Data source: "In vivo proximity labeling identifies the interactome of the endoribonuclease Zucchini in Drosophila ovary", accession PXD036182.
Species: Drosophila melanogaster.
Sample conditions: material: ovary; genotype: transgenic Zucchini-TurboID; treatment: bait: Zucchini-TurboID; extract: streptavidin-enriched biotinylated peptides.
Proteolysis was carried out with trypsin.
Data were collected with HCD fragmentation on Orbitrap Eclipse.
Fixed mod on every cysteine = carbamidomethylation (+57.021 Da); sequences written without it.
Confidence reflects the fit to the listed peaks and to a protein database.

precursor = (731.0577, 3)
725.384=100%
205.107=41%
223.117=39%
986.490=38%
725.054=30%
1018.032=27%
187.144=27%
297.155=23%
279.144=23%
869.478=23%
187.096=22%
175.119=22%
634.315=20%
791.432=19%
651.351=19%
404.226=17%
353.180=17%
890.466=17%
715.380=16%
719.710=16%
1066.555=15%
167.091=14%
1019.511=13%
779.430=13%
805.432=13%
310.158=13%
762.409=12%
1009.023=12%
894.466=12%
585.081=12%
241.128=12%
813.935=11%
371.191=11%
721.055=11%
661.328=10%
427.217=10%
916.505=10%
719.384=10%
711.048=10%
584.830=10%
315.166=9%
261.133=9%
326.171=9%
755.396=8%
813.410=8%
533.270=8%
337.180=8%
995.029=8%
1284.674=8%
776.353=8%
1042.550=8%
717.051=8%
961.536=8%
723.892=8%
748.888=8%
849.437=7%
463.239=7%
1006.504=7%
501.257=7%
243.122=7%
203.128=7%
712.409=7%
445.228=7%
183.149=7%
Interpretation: RSSWRVISSIEQKTEASAR - 99%
Bonds covered: 9 of 18; Precursor neutral mass: 2190.151 Da; Stretches of unproven order: S2-R5, V6-I10, A16-A18
Annotation:
mz,ion
175.119,y_1+
337.180,b_5++
353.180,IEQ-H2O internal
371.191,IEQ internal
404.226,y_4+
501.257,y_9-H2O++
533.270,y_5+
634.315,y_6+
651.351,b_11++
715.380,b_12++
725.054,precursor-H2O+++
725.384,precursor-NH3+++
755.396,b_6-NH3+
762.409,y_7+
779.430,b_13++
890.466,y_8+
894.466,b_15++
1009.023,b_18++
1018.032,y_18++
1019.511,y_9+
1042.550,b_9-NH3+
1284.674,b_11-NH3+